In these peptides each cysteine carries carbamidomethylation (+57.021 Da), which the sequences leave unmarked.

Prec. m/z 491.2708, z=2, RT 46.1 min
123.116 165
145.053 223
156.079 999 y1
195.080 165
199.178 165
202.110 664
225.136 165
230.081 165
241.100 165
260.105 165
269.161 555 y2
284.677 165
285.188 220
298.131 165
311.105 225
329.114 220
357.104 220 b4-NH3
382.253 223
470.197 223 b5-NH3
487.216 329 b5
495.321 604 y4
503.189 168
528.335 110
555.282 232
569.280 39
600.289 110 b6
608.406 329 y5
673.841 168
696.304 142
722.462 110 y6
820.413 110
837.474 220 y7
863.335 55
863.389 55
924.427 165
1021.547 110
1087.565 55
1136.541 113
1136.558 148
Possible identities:
1. SGDNLLLLH, 99%
Elemental formula: C43H72N12O14
Matched intensity: 43%
Bond coverage: 7 of 8
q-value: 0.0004
Cleavage: one end was not made by the enzyme
Residues the ladder does not order: S1-G2

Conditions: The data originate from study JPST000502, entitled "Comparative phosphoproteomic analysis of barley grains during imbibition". Conditions of this sample: organism: Hordeum vulgare; strain: Golden Promise; material: embryo; extract: phosphopeptide enrichment (HAMMOC, titania). The proteins were cleaved with trypsin. Measurements were performed with TripleTOF 5600 as the instrument.